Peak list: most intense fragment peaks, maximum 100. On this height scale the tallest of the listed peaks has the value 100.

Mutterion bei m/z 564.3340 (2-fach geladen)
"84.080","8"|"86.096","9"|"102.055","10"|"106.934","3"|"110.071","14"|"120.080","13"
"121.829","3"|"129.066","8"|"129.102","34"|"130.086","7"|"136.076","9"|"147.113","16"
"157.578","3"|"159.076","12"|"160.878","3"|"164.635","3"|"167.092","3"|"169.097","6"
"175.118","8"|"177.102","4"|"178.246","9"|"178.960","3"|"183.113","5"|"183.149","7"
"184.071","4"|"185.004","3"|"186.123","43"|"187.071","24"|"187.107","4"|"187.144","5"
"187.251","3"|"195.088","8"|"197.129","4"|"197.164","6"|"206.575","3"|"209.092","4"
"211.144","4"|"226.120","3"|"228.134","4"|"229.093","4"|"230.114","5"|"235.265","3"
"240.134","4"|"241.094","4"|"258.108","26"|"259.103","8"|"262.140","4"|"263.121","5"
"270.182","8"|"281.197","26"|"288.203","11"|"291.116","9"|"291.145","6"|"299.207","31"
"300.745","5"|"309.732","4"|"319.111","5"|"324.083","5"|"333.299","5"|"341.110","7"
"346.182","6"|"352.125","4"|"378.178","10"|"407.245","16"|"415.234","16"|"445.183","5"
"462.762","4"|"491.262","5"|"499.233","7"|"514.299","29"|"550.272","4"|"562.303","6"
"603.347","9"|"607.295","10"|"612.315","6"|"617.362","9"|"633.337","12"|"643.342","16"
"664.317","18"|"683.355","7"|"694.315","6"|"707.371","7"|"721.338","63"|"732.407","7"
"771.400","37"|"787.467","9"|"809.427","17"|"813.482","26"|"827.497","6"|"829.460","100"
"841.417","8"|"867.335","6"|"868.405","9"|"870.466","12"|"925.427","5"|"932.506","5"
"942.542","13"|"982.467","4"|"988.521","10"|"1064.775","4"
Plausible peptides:
1. GKLPVAAC[+57.0215]IAK (prob. 0.99)
Mods: carbamidomethylation on C8; Formula: C50H90N14O13S; Monoisotopic mass: 1126.6533 Da; Share of listed intensity explained: 33%; Bonds covered: 7 of 10; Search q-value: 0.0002
Marked peaks:
147.113,y_1
491.262,y_4
562.303,y_5
633.337,y_6
732.407,y_7
829.460,y_8
415.234,y_8++
942.542,y_9
186.123,b_2
299.207,b_3
129.102,y_1-H2O
130.086,y_1-NH3
169.097,b_2-NH3
281.197,b_3-H2O
499.233,internal-PVAAC[+57.0215]
612.315,internal-PVAAC[+57.0215]I
84.080,Imm-K-NH3
86.096,Imm-L/I

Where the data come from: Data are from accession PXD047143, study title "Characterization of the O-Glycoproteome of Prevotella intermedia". The origin of the sample is Prevotella intermedia ATCC 25611 = DSM 20706. Sample details: strain: ATCC 25611. Enzyme used for proteolysis: trypsin. Data were collected on Orbitrap Fusion Lumos.